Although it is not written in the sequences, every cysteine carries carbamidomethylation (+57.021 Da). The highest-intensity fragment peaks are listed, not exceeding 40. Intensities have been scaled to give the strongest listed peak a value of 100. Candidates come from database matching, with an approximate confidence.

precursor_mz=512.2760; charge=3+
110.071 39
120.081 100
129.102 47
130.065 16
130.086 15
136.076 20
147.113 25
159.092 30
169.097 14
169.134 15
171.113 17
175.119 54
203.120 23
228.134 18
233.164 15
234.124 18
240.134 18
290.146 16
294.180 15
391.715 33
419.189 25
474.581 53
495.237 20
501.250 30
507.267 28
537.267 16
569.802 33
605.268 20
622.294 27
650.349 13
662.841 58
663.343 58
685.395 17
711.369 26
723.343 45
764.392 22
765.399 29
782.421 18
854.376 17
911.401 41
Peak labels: y1 +R (175.12); y10 2+ (569.80); y11 2+ +W (662.84); y12 2+ +P (711.37); y12 3+ (474.58); imm W (159.09); y11 2+ 13C (663.34)
Peptide: LPWIRPQPGEGER
Match probability: 90%
Not ruled out: -
Formula: C69H107N21O19
Calculated monoisotopic mass: 1533.8052 Da
Precursor mass error: +0.6 ppm
Matched intensity: 27%
Backbone bonds with an ion: 4 of 12
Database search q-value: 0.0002
Protein match: Acyl-coenzyme A thioesterase 11 (Acot11, Q8VHQ9)
Residues: 336-348
Measured neutral mass: 1533.806 Da

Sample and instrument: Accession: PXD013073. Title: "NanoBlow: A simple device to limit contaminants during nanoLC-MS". This one is from Mus musculus. Experimental condition: material: brain tryptic digest; dose: 100 ng peptide injected. Protein digestion was performed with trypsin. Spectra were recorded on Q Exactive using HCD fragmentation.